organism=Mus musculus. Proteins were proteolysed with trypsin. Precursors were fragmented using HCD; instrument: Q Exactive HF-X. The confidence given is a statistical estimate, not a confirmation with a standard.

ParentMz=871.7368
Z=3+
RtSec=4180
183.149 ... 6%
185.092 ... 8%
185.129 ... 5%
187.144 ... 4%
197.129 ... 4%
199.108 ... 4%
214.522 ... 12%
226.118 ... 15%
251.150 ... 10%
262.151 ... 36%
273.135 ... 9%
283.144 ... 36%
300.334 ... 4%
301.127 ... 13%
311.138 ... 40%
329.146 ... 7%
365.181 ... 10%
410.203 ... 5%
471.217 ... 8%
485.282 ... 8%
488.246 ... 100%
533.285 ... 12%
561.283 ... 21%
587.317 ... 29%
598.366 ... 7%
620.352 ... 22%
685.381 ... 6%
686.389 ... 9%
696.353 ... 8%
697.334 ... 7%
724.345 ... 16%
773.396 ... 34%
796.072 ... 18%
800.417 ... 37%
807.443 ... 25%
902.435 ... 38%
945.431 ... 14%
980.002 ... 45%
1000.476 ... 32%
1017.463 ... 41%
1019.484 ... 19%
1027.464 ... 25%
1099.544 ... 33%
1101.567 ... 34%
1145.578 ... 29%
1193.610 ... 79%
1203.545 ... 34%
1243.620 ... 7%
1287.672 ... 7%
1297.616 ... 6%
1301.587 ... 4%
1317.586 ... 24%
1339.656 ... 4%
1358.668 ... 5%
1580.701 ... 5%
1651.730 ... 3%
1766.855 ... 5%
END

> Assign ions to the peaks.
int. VP at 197.129 | int. IH at 251.150 | y2 at 262.151 | int. HY-CO at 273.135 | a2 at 283.144 | int. HY at 301.127 | b2 at 311.138 | y4-NH3 at 471.217 | y4 at 488.246 | a4 at 533.285 | b4 at 561.283 | y5 at 587.317 | a5 at 696.353 | b5 at 724.345 | y6 at 773.396 | y7 at 902.435 | y15²⁺ at 945.431 | y8 at 1017.463 | y9 at 1203.545 | y10 at 1317.586

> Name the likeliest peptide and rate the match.
YFIHYSGWNKNWDEWVPESR
Certainty: 99%
Also possible: none found